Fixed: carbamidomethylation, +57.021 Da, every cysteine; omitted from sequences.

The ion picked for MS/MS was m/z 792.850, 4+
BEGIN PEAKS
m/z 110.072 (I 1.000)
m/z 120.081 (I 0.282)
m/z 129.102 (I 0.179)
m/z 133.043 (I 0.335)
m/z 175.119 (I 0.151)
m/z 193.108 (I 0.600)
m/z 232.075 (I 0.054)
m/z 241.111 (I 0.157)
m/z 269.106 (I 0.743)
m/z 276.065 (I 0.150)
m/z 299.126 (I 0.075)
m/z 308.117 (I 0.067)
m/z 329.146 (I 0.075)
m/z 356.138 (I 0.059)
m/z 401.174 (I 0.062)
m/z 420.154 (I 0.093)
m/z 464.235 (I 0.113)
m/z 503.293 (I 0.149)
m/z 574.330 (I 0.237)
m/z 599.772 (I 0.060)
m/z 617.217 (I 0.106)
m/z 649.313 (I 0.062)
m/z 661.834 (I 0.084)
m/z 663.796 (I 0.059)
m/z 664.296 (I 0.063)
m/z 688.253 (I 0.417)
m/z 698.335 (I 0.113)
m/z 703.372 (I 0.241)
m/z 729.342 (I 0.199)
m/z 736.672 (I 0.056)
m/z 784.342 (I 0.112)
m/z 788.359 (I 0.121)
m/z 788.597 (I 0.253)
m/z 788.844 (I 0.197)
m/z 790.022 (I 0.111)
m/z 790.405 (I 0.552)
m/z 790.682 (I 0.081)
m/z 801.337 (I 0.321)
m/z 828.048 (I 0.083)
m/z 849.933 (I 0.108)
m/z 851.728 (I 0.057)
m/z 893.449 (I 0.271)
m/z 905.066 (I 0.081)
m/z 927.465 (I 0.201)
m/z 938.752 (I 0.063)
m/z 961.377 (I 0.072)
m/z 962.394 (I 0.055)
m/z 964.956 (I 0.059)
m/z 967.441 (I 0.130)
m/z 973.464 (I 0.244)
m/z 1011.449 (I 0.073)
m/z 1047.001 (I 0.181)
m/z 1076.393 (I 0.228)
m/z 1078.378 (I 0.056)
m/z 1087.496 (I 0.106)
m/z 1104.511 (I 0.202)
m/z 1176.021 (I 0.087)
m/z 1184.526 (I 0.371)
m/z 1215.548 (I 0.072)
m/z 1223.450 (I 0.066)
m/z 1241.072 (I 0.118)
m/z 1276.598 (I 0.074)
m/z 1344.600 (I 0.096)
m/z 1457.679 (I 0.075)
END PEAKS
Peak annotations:
y1+ 175.119
y4+ 503.293
y5+ 574.330
y6+ 703.372
y7+ 790.405
y8+ 927.465
y8++ 464.235
y9+ 1087.496
y10+ 1215.548
y11+ 1344.600
y12+ 1457.679
y12++ 729.342
y14++ 849.933
y15++ 893.449
y16++ 973.464
y16+++ 649.313
y17++ 1047.001
y17+++ 698.335
y18++ 1104.511
y18+++ 736.672
y19++ 1184.526
y19+++ 790.022
y20++ 1241.072
y21++ 1276.598
y24+++ 967.441
b2+ 269.106
b3+ 356.138
b5+ 617.217
b6+ 688.253
b7+ 801.337
b7++ 401.174
b8+ 961.377
b9+ 1076.393
b10+ 1223.450
y10-NH3++ 599.772
y11-H2O++ 663.796
y16-NH3++ 964.956
y19-NH3++ 1176.021
a2+ 241.111
p-NH3++++ 788.597
internal CA 232.075
internal CD 276.065
internal STCA 420.154
imm H 110.072
imm F 120.081
imm C(cam) 133.043
y11-H2O++ 13C 664.296
p-NH3++++ 13C 788.844
Peptide: HMSTCALCDFCSLKLEQCHSEASLQR (confident, 99%)
Molecular formula: C128H206N40O44S5 | Calculated mass: 3167.3715 Da | Explained intensity: 83% | Cleavages seen: 20 of 25 | Protein's organism: Homo sapiens | Precursor neutral mass: 3167.371 Da | Order not fixed by the main ion series: H1-M2, T4-C5, L13-K14, S23-Q25

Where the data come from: The sample was taken from Homo sapiens. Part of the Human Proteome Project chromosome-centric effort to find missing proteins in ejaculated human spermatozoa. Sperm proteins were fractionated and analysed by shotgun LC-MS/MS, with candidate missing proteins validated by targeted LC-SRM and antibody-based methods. Enzymatic digestion was performed using trypsin. The peptide ions were fragmented by HCD.